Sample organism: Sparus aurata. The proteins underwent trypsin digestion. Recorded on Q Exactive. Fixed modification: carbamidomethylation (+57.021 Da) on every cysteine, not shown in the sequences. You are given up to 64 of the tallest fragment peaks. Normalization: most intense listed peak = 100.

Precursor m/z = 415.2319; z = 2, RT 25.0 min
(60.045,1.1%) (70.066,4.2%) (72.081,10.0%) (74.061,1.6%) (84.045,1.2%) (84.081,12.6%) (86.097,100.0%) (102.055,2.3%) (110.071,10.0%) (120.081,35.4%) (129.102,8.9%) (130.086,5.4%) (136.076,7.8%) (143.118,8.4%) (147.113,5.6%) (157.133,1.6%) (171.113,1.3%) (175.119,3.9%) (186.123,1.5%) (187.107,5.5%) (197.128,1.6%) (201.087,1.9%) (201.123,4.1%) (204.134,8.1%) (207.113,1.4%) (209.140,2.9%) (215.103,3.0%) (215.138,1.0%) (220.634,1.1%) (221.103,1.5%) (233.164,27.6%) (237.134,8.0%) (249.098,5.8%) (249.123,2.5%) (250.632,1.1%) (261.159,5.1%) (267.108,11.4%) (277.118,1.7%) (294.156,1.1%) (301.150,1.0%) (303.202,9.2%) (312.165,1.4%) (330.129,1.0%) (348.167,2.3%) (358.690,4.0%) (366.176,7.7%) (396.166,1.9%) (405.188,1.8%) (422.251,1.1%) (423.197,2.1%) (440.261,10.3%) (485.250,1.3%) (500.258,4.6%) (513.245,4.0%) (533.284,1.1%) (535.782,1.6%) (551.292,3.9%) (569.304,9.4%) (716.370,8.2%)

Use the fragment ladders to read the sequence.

The neutral mass of the precursor (m/z 415.2319, 2+) is 828.449 Da.

Stepping through the y ions from the C-terminus, beginning from water plus a proton (19.018):
y1 147.113: +128.095 = K
y2 204.134: +57.021 = G
y3 303.202: +99.068 = V
y4 440.261: +137.059 = H
y5 569.304: +129.043 = E
y6 716.370: +147.066 = F
What remains between the final y ion and the whole peptide (MH+)? 113.09 = L/I

LFEHVGK is the matched peptide, and its calculated mass is 828.449 Da. The masses do not tell L from I, so that choice is not read from the ladders.

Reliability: 99%
Marked peaks: 147.113 (y1 +K), 204.134 (y2 +G), 303.202 (y3 +V), 440.261 (y4 +H), 220.634 (y4++), 569.304 (y5 +E), 716.370 (y6 +F), 358.690 (y6++), 261.159 (b2 +LF), 129.102 (y1-H2O), 130.086 (y1-NH3), 186.123 (y2-H2O), 187.107 (y2-NH3), 422.251 (y4-H2O), 551.292 (y5-H2O), 233.164 (a2), 209.140 (internal-HV-CO), 237.134 (internal-HV), 249.098 (internal-EH-H2O), 249.123 (internal-FE-CO), 267.108 (internal-EH), 277.118 (internal-FE), 294.156 (internal-HVG), 348.167 (internal-EHV-H2O), 366.176 (internal-EHV), 423.197 (internal-EHVG), 513.245 (internal-FEHV), 72.081 (imm V), 84.045 (imm E-H2O), 84.081 (imm K-NH3), 86.097 (imm L/I), 102.055 (imm E), 110.071 (imm H), 120.081 (imm F)